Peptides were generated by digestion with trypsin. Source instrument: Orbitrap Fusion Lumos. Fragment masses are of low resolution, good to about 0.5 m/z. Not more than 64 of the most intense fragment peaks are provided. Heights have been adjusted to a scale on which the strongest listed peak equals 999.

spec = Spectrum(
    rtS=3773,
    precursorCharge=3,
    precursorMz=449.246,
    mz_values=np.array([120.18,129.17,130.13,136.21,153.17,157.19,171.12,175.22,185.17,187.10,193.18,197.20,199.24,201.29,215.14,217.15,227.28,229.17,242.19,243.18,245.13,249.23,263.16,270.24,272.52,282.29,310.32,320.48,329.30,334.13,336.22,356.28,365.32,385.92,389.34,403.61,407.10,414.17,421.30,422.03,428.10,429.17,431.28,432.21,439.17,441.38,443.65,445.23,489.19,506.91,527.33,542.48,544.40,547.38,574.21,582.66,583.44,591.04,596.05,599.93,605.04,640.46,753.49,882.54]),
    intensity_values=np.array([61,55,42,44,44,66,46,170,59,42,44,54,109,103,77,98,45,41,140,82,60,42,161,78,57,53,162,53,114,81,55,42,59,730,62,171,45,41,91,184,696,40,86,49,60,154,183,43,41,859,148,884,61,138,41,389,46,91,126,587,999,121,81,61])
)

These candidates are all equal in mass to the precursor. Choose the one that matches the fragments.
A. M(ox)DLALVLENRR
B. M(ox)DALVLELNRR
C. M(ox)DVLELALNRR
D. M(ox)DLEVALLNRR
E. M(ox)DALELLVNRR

It's E: M(ox)DALELLVNRR.

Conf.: confident
Ions assigned: 175.22 = y(1); 445.23 = y(3); 544.40 = y(4); 329.30 = y(5)++; 385.92 = y(6)++; 506.91 = y(8)++; 542.48 = y(9)++; 599.93 = y(10)++; 263.16 = b(2); 334.13 = b(3); 527.33 = y(4)-NH3; 753.49 = y(6)-NH3; 441.38 = y(7)-H2O++; 591.04 = y(10)-H2O++; 245.13 = b(2)-H2O; 443.65 = precursor-H2O+++